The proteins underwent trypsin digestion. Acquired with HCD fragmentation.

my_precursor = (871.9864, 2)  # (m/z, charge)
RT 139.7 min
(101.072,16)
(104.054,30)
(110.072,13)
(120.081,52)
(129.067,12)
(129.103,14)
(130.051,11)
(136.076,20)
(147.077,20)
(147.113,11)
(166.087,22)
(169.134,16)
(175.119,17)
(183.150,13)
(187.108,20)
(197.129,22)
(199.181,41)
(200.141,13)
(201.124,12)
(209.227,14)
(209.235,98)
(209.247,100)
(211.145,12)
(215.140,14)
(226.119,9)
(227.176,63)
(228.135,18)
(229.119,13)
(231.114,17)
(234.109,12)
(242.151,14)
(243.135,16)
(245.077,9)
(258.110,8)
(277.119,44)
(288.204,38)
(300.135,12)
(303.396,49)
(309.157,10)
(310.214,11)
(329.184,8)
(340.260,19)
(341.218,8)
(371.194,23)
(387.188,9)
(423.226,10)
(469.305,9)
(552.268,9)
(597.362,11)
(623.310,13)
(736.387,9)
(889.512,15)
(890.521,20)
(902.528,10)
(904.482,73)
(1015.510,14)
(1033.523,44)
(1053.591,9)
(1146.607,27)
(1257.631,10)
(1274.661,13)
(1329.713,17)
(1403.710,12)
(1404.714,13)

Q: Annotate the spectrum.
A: 147.11 is y1 +K | 423.23 is y3 +FE | 552.27 is y4 +E | 623.31 is y5 +A | 736.39 is y6 +L | 904.48 is y8 +PA | 1033.52 is y9 +E | 1146.61 is y10 +I | 1274.66 is y11 +Q | 1403.71 is y12 +E | 227.18 is b2 +LL | 340.26 is b3 +L | 469.31 is b4 +E | 597.36 is b5 +Q | 129.10 is y1-H2O | 1015.51 is y9-H2O | 1257.63 is y11-NH3 | 199.18 is a2 | 371.19 is int(LEQ) | 101.07 is immonium Q | 120.08 is immonium F | 1404.71 is y12 iso1

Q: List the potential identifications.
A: LLLEQIEPALAEFEK
Estimated confidence: near certain, 99%

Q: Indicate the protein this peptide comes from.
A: RE66761p (Tom70, Q8MT29), residues 379 to 393.

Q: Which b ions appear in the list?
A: b2, b3, b4 and b5.

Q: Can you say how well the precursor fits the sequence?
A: The error is +4.6 ppm, given a calculated m/z of 871.9824.